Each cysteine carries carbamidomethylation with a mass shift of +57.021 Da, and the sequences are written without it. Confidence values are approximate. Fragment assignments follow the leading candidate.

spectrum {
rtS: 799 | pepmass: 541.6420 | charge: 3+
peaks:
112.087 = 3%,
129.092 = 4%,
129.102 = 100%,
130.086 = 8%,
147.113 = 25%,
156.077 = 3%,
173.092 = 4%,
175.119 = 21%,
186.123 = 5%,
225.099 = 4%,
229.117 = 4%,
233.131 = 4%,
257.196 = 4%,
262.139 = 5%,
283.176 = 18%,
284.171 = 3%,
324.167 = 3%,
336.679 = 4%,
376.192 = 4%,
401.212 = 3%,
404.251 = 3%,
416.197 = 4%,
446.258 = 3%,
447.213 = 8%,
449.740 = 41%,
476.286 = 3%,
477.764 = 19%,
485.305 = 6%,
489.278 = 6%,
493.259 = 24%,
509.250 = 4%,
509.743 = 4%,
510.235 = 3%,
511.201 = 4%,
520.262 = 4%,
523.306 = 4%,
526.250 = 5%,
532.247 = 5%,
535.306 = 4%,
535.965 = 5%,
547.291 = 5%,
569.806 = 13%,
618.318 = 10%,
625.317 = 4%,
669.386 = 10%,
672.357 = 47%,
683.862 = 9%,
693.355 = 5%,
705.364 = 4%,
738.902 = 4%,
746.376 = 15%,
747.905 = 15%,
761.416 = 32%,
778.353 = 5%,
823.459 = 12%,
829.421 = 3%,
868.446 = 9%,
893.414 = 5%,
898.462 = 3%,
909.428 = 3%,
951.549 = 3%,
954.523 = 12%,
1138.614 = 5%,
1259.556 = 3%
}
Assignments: 129.102 b2++ | 672.357 y6 | 147.113 y1 | 477.764 y9++ | 283.176 b5-NH3++ | 747.905 y14++ | 569.806 y11++ | 954.523 y9 | 823.459 b8 | 669.386 b6 | 683.862 y13++ | 130.086 y1-NH3 | 485.305 b4 | 262.139 y2 | 526.250 internal-PEALD | 1138.614 y11 | 535.965 prec-NH3+++ | 186.123 internal-GK | 257.196 b2 | 738.902 b14++ | 336.679 y6++ | 625.317 y12-H2O++ | 229.117 internal-VE | 951.549 b9 | 476.286 b9++ | 446.258 y4
Interpretation: KKVEPSPGKPEALDK
Match probability: 0.99
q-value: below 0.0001; Observed mass: 1621.904 Da; Order taken from the database: V3-E4, P5-S6, P7-G8, P10-E11, A12-L13
Likely also present: STM(+15.99)QELNSR/2 at m/z 541.25, with 175.119 y1 | 376.192 y3 | 489.278 y4 | 618.318 y5 | 746.376 y6 | 893.414 y7

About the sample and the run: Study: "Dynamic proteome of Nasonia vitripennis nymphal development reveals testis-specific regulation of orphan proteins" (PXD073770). The sample originates from Nasonia vitripennis. The protease used was trypsin. Mass spectrometer: Q Exactive HF.